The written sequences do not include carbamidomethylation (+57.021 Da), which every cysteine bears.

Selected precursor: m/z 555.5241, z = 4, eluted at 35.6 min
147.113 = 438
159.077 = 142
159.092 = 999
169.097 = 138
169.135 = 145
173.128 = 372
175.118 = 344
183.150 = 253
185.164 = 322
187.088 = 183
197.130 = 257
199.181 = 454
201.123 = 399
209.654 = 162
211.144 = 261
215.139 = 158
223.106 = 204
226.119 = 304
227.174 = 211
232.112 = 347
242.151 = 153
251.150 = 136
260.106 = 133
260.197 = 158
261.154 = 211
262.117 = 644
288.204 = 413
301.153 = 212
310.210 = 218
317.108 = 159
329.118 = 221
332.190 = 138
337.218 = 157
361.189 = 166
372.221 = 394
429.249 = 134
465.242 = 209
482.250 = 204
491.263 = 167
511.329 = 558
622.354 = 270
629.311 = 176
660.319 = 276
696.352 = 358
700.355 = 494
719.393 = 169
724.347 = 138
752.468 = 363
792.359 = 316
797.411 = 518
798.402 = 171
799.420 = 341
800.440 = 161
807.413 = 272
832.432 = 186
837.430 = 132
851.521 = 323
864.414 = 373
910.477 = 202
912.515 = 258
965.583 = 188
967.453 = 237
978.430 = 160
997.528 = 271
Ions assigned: 147.113 -> y1 +K; 372.221 -> y3 +PQ; 260.106 -> b2 +CV; 724.347 -> b6; 837.430 -> b7 +I; 232.112 -> a2; 696.352 -> a6
Leading candidate: CVDLHVISNDVCAQVHPQK [very low]
Measured neutral mass: 2218.067 Da

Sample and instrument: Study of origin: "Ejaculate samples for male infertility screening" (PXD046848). Sample organism: Homo sapiens. Sample conditions: material: whole ejaculate; clinical group: healthy normozoospermic fertile. Proteins were proteolysed with trypsin. The experiment used Q Exactive HF as its mass spectrometer.